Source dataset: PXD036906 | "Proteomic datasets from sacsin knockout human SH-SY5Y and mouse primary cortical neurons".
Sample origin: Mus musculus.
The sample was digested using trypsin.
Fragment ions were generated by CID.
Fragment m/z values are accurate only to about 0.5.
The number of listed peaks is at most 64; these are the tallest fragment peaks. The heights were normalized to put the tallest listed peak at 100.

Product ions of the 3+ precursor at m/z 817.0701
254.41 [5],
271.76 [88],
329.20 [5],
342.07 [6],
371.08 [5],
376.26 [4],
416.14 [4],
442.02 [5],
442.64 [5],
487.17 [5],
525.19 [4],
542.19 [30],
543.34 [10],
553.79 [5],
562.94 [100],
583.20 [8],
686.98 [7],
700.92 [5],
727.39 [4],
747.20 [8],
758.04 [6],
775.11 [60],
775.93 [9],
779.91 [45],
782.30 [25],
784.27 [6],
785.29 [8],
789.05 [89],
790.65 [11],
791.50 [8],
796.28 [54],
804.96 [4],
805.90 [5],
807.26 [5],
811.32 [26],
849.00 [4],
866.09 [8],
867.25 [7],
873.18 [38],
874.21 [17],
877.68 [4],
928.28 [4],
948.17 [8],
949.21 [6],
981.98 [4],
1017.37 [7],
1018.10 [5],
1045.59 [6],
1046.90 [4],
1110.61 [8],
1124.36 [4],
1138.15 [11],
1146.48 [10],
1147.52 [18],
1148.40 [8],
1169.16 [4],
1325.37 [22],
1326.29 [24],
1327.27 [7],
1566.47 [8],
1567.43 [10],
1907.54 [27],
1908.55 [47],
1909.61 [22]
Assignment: (+229.16)-WASLADSYSDAGLPEDGPGRR - almost certain, 99%
Chemical formula: C103[13C]4H162N29[15N]O36
Theoretical neutral mass: 2448.1873 Da
Intensity explained: 62%
Protein: Centrosomal protein of 170 kDa protein B (Cep170b, Q80U49)
Protein's organism: Mus musculus
Interpreted peaks:
mz,ion
562.94,y11++
789.05,y15++
271.76,y5++
775.11,b13-H2O++
779.91,y15-H2O++
873.18,b6
542.19,y5
1907.54,b16
1326.29,y13
1325.37,b10
874.21,b6 M+1
1138.15,b20++
543.34,y5 M+1
1566.47,b13
866.09,y8-NH3
1327.27,y13 M+1
1017.37,y20++
686.98,b4
758.04,b5
487.17,b2
329.20,y6++
442.02,y8++
981.98,y19++
416.14,b1
727.39,b12++
1124.36,y11
525.19,y5-NH3